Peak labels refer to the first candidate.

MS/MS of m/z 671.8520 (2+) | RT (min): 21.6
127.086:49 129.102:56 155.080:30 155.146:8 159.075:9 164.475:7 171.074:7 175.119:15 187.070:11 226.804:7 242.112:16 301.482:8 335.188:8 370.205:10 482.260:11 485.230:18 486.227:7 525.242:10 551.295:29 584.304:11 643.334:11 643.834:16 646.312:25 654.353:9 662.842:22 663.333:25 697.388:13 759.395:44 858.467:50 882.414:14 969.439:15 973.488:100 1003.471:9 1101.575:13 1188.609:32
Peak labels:
a2+ 127.086
b2+ 155.080
y1+ 175.119
b3+ 242.112
b4+ 370.205
b5+ 485.230
y9++ 551.295
b6+ 584.304
y11++ 643.334
y11++ isotope 643.834
y5+ 646.312
p-H2O++ 662.842
p-NH3++ 663.333
b7+ 697.388
y6+ 759.395
y7+ 858.467
y8+ 973.488
y9+ 1101.575
y10+ 1188.609
Top candidate: GPSKDVINEVER [99%]
Modifications: none
Precursor mass error: +0.4 ppm
Intensity explained: 73%
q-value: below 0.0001
Source protein: T-complex protein 1 subunit gamma (cct-3, Q9N4J8)
Protein positions: 380-391
Precursor neutral mass: 1341.689 Da
Residues the ladder does not order: N8-E11

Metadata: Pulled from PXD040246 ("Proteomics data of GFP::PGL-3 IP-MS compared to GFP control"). The sample was obtained from Caenorhabditis elegans. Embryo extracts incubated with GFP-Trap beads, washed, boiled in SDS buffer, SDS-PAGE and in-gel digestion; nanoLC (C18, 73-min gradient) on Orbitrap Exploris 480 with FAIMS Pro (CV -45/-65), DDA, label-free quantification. The sample: material: embryos; treatment: heat stress (26 °C); extract: GFP-Trap immunoprecipitation. The digesting enzyme was trypsin. Fragmentation was carried out by HCD, with Orbitrap Exploris 480 as the instrument.